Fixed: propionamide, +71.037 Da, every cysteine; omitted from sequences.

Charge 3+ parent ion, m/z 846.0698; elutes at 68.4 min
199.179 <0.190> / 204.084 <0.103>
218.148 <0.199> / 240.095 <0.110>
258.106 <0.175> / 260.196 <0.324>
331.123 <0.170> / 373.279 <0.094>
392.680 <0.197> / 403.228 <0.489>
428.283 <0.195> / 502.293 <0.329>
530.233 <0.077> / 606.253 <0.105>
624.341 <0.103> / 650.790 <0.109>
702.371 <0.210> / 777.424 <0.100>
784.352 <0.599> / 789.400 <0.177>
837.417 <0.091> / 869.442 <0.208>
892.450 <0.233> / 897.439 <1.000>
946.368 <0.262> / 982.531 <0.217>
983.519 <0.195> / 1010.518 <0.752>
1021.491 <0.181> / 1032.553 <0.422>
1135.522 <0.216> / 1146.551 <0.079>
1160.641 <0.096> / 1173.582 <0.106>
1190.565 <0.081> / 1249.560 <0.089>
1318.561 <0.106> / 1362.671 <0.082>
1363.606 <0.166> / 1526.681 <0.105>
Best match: TS[+27.9949]RPENAIIYNNNEDFQVGQAK
Confidence in the match: 40%
Alternatives: [+27.9949]-TSRPENAIIYNNNEDFQVGQAK 25%; T[+27.9949]SRPENAIIYNNNEDFQVGQAK 20%
These differ only in where the modification sits.
Interpreted peaks (first sequence): {"y2": 218.148, "y4": 403.228, "y5": 502.293, "y7": 777.424, "y8": 892.450, "y9": 1021.491, "y10": 1135.522, "y11": 1249.560, "y12": 1363.606, "y13": 1526.681, "b7": 784.352, "b7 2+": 392.680, "b8": 897.439, "b9": 1010.518, "b10": 1173.582, "a8": 869.442, "a9": 982.531}

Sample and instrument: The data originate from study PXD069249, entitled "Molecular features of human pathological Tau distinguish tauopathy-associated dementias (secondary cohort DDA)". The analysed material came from Homo sapiens. Recorded for this sample: material: brain tissue, Brodmann area 39; extract: sarkosyl-insoluble fraction; clinical group: corticobasal degeneration. Protein digestion was performed with trypsin. The spectra come from Q Exactive HF, and fragmentation was by HCD.